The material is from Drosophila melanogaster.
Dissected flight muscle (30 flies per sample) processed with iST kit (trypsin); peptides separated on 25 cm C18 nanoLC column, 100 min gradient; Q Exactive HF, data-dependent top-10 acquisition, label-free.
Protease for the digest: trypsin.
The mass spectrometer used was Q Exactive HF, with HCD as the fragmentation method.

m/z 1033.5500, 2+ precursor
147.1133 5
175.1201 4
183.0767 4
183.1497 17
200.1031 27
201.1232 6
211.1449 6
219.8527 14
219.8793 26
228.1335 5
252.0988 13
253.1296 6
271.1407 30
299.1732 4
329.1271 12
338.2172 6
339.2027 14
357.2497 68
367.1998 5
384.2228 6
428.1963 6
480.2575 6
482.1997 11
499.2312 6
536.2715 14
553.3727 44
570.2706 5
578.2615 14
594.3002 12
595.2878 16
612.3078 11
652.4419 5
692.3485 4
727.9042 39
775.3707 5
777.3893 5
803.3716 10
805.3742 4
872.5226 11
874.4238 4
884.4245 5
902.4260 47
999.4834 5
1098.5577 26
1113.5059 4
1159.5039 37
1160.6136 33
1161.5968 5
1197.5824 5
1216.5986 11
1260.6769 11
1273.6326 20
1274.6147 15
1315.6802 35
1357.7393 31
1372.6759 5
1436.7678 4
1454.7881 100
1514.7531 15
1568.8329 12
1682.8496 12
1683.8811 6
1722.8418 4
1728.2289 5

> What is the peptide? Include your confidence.
QAAINNPPTGTEGYVPVPIK - near certain

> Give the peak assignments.
y14 (1454.79), y3 (357.25), y5 (553.37), y14++ (727.90), y13 (1357.74), b3 (271.14), b2 (200.10), int PI-CO (183.15), b6-NH3 (595.29), b6-H2O (594.30), y16 (1682.85), y15 (1568.83), b6 (612.31), y8 (872.52), y12 (1260.68), b4 (384.22), int PI (211.14), b5-H2O (480.26), b3-H2O (253.13), y6 (652.44), y1 (147.11), b4-NH3 (367.20), int IN (228.13), int AIN (299.17), y14-H2O (1436.77), b2-NH3 (183.08), b7-NH3 (692.35)

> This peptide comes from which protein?
PDZ and LIM domain protein Zasp (Zasp52, A1ZA47), residues 335 to 354.